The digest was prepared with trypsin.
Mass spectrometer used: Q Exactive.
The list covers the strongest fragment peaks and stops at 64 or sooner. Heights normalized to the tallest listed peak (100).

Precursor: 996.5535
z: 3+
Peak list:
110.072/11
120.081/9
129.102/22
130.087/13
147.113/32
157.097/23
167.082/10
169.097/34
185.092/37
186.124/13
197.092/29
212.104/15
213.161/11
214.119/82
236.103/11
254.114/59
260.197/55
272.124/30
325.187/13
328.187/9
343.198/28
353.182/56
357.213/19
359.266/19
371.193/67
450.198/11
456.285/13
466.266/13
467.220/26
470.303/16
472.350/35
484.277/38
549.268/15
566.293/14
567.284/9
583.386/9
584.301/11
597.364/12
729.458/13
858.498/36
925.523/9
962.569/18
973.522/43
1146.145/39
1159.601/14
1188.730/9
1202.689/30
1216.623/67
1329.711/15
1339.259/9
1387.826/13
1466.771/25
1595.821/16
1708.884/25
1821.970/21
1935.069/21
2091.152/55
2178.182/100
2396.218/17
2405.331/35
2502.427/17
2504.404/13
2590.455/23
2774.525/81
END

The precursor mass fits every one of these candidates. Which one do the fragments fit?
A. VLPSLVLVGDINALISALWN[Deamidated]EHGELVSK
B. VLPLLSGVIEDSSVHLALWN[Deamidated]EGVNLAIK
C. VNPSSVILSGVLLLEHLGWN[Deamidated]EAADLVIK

C = VNPSSVILSGVLLLEHLGWN[Deamidated]EAADLVIK. Number of matched b and y ions: 2 for A, 3 for B and 24 for C.

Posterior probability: 0.99
Peak annotations:
ion	m/z
y1	147.113
y2	260.197
y3	359.266
y4	472.350
y7	729.458
y8	858.498
y9	973.522
y10	1159.601
y11	1216.623
y12	1329.711
y13	1466.771
y14	1595.821
y15	1708.884
y16	1821.970
y17	1935.069
y19	2091.152
y20	2178.182
y21++	1146.145
y22++	1202.689
y24	2590.455
y25++	1339.259
y26	2774.525
y26+++	925.523
b2	214.119
b6	584.301
y1-H2O	129.102
y1-NH3	130.087
b2-NH3	197.092
b5-H2O	467.220
b6-H2O	566.293
b6-NH3	567.284
a2	186.124
internal GV	157.097
internal PS-H2O	167.082
internal PS	185.092
internal NP	212.104
internal VI	213.161
internal PSS-H2O	254.114
internal PSS	272.124
internal DLV	328.187
internal LSGV	357.213
internal PSSV	371.193
internal PSSVI	484.277
internal PSSVIL	597.364
Imm-H	110.072